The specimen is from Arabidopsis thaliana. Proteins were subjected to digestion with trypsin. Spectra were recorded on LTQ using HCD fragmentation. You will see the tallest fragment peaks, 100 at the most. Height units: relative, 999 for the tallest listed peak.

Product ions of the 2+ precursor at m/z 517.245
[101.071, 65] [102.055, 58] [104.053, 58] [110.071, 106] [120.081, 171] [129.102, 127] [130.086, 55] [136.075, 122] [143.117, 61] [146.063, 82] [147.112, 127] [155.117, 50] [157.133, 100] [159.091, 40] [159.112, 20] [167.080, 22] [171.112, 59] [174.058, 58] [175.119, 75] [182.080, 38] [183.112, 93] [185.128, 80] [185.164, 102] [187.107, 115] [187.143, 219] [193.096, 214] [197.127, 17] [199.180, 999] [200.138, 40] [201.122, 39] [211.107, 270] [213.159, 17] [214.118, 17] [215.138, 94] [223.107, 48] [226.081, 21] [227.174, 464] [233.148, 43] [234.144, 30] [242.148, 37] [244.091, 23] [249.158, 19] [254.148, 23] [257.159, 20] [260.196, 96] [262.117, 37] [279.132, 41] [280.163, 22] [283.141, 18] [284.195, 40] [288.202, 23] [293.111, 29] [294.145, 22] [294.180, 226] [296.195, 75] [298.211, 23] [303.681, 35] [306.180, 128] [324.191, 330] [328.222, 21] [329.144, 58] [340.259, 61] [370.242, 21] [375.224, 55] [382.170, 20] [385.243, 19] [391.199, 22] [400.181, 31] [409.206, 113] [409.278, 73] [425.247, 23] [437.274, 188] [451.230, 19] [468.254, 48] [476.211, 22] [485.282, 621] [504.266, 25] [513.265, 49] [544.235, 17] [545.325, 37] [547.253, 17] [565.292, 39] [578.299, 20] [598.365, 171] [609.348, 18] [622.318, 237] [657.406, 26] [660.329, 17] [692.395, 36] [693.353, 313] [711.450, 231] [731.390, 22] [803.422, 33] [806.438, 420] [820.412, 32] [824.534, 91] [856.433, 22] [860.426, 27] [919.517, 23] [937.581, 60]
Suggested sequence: [Acetyl]-MENLEDLK (prob. 0.90)
Modified residues: acetylation on the N-terminus
Formula: C43H72N10O17S
Calculated mass: 1032.4798 Da
Matched intensity: 9%
Order not shown by the fragments: N3-L4
Fragment ions: 129.102 is y1-H2O | 147.112 is y1 | 260.196 is y2 | 146.063 is a1 | 104.053 is M immonium | 102.055 is E immonium | 174.058 is b1 | 130.086 is y1-NH3 | 375.224 is y3 | 860.426 is y7 | 504.266 is y4 | 731.390 is y6